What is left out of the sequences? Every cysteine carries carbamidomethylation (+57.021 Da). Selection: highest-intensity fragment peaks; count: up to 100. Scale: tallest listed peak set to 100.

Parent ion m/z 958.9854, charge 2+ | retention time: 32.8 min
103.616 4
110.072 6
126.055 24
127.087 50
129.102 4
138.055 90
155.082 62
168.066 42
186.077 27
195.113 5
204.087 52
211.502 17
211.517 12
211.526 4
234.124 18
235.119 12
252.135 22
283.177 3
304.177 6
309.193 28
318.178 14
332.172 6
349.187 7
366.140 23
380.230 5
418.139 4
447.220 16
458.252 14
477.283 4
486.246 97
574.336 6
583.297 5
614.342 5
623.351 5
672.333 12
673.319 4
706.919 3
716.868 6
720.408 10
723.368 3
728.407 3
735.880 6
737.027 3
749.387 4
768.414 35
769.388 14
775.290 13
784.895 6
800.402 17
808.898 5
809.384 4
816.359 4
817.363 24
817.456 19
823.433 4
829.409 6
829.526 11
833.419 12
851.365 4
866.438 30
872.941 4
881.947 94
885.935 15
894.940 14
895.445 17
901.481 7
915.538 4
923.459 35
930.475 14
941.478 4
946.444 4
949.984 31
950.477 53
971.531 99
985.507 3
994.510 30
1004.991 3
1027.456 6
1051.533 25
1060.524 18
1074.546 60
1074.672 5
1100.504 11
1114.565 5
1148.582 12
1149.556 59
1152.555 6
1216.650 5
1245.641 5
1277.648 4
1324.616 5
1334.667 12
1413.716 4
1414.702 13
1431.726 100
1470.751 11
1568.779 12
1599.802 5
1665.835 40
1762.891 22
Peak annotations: 318.178 [y3], 447.220 [y4], 672.333 [y6], 769.388 [y7], 866.438 [y8], 923.459 [y9], 1149.556 [y11], 1277.648 [y12], 1334.667 [y13], 1431.726 [y14], 1568.779 [y15], 784.895 [y15^2+], 1665.835 [y16], 833.419 [y16^2+], 1762.891 [y17], 881.947 [y17^2+], 930.475 [y18^2+], 155.082 [b2], 252.135 [b3], 349.187 [b4], 486.246 [b5], 583.297 [b6], 768.414 [b8], 994.510 [b10], 1051.533 [b11], 1148.582 [b12], 1245.641 [b13], 1470.751 [b15], 735.880 [b15^2+], 1599.802 [b16], 800.402 [b16^2+], 885.935 [b18^2+], 129.102 [y1-H2O], 1413.716 [y14-H2O], 1414.702 [y14-NH3], 872.941 [y17-H2O^2+], 234.124 [b3-H2O], 127.087 [a2], 458.252 [a5], 949.984 [p-H2O^2+], 950.477 [p-NH3^2+], 195.113 [internal PP], 235.119 [internal PH], 283.177 [internal PGK], 332.172 [internal PPH], 380.230 [internal PGKP], 614.342 [internal PPHPGK], 110.072 [Imm-H]
Top candidate: GPPPHPGKPEGPPPQEGNK
ID confidence: almost certain
Modifications: none
Formula: C85H129N25O26
Theoretical neutral mass: 1915.9541 Da
Explained intensity: 59%
Source protein: Basic salivary proline-rich protein 4 (PRB4, P10163)
Residues: 217-235
Neutral mass: 1915.956 Da
Order taken from the database: P9-E10, P14-Q15, G17-N18

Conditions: The analysed material came from Homo sapiens. Experimental condition: material: stimulated saliva; extract: LysC and trypsin digest; method: nano-LC C18 reversed phase, Q Exactive HF, top12 DDA HCD. Fragmentation mode: HCD.